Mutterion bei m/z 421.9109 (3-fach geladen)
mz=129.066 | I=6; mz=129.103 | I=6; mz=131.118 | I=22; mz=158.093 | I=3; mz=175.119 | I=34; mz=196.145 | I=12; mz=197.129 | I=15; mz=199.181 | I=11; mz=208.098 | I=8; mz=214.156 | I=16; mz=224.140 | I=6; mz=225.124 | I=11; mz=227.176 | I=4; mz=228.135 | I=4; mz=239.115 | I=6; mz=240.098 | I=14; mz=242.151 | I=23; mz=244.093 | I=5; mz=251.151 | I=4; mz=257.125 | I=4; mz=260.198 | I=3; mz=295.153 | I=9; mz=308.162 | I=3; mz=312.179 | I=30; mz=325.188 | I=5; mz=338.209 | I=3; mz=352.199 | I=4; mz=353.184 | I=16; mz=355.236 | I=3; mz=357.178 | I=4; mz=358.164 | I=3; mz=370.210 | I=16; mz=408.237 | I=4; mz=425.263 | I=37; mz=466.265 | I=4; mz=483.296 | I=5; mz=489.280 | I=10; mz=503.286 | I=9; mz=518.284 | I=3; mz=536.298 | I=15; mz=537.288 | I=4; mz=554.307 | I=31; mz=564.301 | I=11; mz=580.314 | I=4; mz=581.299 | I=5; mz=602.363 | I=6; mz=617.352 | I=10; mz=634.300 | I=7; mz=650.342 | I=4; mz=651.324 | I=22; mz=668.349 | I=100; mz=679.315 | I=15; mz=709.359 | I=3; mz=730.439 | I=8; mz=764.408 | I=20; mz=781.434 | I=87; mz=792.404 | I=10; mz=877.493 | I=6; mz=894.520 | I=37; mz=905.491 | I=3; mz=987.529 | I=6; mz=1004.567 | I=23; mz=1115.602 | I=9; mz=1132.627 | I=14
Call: LQQLLNELHR
Confidence: 99%
Close rivals: n/a
Mass error: +1.1 ppm
Matched intensity: 73%
Bonds covered: 8 of 9
Protein match: VWFA domain-containing protein (g.33904, A0A1B6GTQ8)
Precursor neutral mass: 1262.711 Da
Residues the ladder does not order: L1-Q2
Matched peaks:
mz=129.066 | I=6 | id=unassigned; mz=129.103 | I=6 | id=unassigned; mz=131.118 | I=22 | id=unassigned; mz=158.093 | I=3 | id=y1-NH3; mz=175.119 | I=34 | id=y1; mz=196.145 | I=12 | id=unassigned; mz=197.129 | I=15 | id=unassigned; mz=199.181 | I=11 | id=internal-LL-CO; mz=208.098 | I=8 | id=unassigned; mz=214.156 | I=16 | id=a2; mz=224.140 | I=6 | id=b2-H2O; mz=225.124 | I=11 | id=b2-NH3; mz=227.176 | I=4 | id=internal-LL; mz=228.135 | I=4 | id=internal-LN; mz=239.115 | I=6 | id=unassigned; mz=240.098 | I=14 | id=unassigned; mz=242.151 | I=23 | id=b2; mz=244.093 | I=5 | id=internal-NE; mz=251.151 | I=4 | id=internal-LH; mz=257.125 | I=4 | id=internal-QQ; mz=260.198 | I=3 | id=unassigned; mz=295.153 | I=9 | id=y2-NH3; mz=308.162 | I=3 | id=unassigned; mz=312.179 | I=30 | id=y2; mz=325.188 | I=5 | id=unassigned; mz=338.209 | I=3 | id=unassigned; mz=352.199 | I=4 | id=b3-H2O; mz=353.184 | I=16 | id=b3-NH3; mz=355.236 | I=3 | id=internal-QLL; mz=357.178 | I=4 | id=internal-LNE; mz=358.164 | I=3 | id=unassigned; mz=370.210 | I=16 | id=b3; mz=408.237 | I=4 | id=y3-NH3; mz=425.263 | I=37 | id=y3; mz=466.265 | I=4 | id=b4-NH3; mz=483.296 | I=5 | id=b4; mz=489.280 | I=10 | id=unassigned; mz=503.286 | I=9 | id=unassigned; mz=518.284 | I=3 | id=unassigned; mz=536.298 | I=15 | id=y4-H2O; mz=537.288 | I=4 | id=unassigned; mz=554.307 | I=31 | id=y4; mz=564.301 | I=11 | id=unassigned; mz=580.314 | I=4 | id=unassigned; mz=581.299 | I=5 | id=unassigned; mz=602.363 | I=6 | id=unassigned; mz=617.352 | I=10 | id=unassigned; mz=634.300 | I=7 | id=unassigned; mz=650.342 | I=4 | id=y5-H2O; mz=651.324 | I=22 | id=y5-NH3; mz=668.349 | I=100 | id=y5; mz=679.315 | I=15 | id=unassigned; mz=709.359 | I=3 | id=unassigned; mz=730.439 | I=8 | id=unassigned; mz=764.408 | I=20 | id=y6-NH3; mz=781.434 | I=87 | id=y6; mz=792.404 | I=10 | id=unassigned; mz=877.493 | I=6 | id=y7-NH3; mz=894.520 | I=37 | id=y7; mz=905.491 | I=3 | id=unassigned; mz=987.529 | I=6 | id=unassigned; mz=1004.567 | I=23 | id=y8-H2O; mz=1115.602 | I=9 | id=unassigned; mz=1132.627 | I=14 | id=y9-H2O

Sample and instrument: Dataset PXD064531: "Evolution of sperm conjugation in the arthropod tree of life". The sample: organism: Cuerna striata; material: spermatostyles (pooled from several males); extract: SDS-PAGE gel slice, in-gel tryptic digest; fraction: gel slice 3. The digesting enzyme was trypsin. Measured on Orbitrap Fusion Lumos.